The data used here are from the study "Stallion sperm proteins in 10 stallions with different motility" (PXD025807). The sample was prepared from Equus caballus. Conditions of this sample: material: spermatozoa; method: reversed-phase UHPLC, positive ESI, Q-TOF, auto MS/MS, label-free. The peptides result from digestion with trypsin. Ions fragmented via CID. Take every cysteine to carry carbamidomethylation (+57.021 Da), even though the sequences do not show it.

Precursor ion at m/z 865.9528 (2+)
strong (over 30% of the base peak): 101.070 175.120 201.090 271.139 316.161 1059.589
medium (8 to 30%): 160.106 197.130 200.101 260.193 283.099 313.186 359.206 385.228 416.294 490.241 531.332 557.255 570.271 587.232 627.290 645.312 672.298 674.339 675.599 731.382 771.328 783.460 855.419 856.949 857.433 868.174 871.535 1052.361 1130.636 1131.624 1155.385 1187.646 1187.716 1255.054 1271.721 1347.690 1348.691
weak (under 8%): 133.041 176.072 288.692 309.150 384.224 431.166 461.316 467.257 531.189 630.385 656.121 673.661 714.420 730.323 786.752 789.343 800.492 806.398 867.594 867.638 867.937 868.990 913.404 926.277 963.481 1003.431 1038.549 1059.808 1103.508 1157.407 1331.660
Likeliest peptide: AAQLCGAGMAAVVDKIR
Confidence: 99%
Molecular formula: C72H127N23O22S2; Precursor error: -3.3 ppm; Bond coverage: 11 of 16; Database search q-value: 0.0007; Neutral mass: 1729.891 Da; Residues the ladder does not order: A1-Q3, G8-M9, A11-V12, K15-I16
Peaks accounted for: {"101.07": "imm Q", "271.14": "b3", "1059.59": "y10", "175.12": "y1", "1348.69": "y13 isotope", "1187.65": "y12", "871.54": "y8", "313.19": "internal AQL", "1347.69": "y13", "856.95": "precursor-H2O++", "674.34": "y13++", "783.46": "y7-NH3", "531.33": "y4", "672.30": "b7", "1130.64": "y11", "416.29": "y3", "857.43": "precursor-NH3++", "630.39": "y5", "913.40": "b10-H2O", "800.49": "y7", "384.22": "b4", "133.04": "imm C(cam)"}